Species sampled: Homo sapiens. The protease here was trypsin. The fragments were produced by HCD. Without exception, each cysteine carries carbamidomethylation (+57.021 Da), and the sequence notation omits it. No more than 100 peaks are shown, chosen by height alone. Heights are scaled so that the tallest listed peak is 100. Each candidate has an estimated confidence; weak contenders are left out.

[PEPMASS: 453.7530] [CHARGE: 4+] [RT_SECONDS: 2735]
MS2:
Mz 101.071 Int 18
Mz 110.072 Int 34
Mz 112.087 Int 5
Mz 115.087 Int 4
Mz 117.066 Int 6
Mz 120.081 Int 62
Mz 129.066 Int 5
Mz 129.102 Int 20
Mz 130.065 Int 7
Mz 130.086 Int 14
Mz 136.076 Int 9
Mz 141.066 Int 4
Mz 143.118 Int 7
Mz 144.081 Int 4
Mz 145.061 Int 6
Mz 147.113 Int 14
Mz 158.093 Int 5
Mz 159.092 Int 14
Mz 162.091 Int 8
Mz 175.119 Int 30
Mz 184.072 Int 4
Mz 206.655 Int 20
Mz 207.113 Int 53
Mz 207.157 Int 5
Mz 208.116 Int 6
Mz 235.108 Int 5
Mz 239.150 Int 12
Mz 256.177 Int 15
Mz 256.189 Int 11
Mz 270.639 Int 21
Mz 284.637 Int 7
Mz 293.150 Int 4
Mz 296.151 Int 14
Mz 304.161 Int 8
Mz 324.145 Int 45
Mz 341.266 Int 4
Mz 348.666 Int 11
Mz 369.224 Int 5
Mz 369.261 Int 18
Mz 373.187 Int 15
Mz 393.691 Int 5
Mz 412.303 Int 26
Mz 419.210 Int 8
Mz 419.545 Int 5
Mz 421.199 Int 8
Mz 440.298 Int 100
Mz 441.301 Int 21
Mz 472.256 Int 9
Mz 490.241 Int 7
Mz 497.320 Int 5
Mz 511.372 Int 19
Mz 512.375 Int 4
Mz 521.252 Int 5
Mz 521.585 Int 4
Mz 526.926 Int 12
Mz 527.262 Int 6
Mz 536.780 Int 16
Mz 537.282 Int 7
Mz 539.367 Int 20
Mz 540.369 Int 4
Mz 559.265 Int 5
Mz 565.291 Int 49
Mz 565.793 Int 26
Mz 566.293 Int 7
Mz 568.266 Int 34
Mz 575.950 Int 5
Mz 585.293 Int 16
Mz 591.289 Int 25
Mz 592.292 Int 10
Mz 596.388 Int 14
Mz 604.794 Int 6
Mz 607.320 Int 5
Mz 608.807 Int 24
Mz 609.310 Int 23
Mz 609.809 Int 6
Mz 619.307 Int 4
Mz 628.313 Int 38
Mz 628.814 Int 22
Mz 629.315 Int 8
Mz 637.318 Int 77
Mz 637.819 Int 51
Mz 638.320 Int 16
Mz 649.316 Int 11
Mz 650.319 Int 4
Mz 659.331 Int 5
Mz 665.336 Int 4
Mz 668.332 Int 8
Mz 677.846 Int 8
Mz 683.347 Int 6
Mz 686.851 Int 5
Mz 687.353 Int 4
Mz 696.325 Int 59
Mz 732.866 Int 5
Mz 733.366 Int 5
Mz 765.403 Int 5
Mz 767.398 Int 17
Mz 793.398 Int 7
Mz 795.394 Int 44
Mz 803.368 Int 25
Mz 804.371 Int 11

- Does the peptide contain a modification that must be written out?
  Negative.

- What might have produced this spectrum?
  1. VRLAVGSGLRPDTWER (99%)

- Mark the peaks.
  112.087 [imm. R-NH3] | 117.066 [int. GS-CO] | 120.081 [b2-NH3^2+] | 145.061 [int. GS] | 158.093 [y1-NH3] | 159.092 [imm. W] | 175.119 [y1] | 239.150 [b2-NH3] | 256.177 [b2] | 296.151 [y4^2+] | 304.161 [y2] | 341.266 [a3] | 369.261 [b3] | 412.303 [a4] | 440.298 [b4] | 441.301 [b4 13C] | 490.241 [y3] | 511.372 [a5] | 512.375 [a5 13C] | 536.780 [y8^2+] | 537.282 [y8^2+ 13C] | 539.367 [b5] | 540.369 [b5 13C] | 565.291 [y9^2+] | 565.793 [y9^2+ 13C] | 566.293 [y9^2+ 13C2] | 591.289 [y4] | 592.292 [y4 13C] | 596.388 [b6] | 608.807 [y10^2+] | 609.310 [y10^2+ 13C] | 609.809 [y10^2+ 13C2] | 628.313 [y11-H2O^2+] | 628.814 [y11-H2O^2+ 13C] | 629.315 [y11-H2O^2+ 13C2] | 637.318 [y11^2+] | 637.819 [y11^2+ 13C] | 638.320 [y11^2+ 13C2] | 677.846 [y12-H2O^2+] | 686.851 [y12^2+] | 687.353 [y12^2+ 13C] | 803.368 [y6] | 804.371 [y6 13C]

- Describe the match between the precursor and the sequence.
  The calculated m/z comes out at 453.7523, for an error of +1.5 ppm.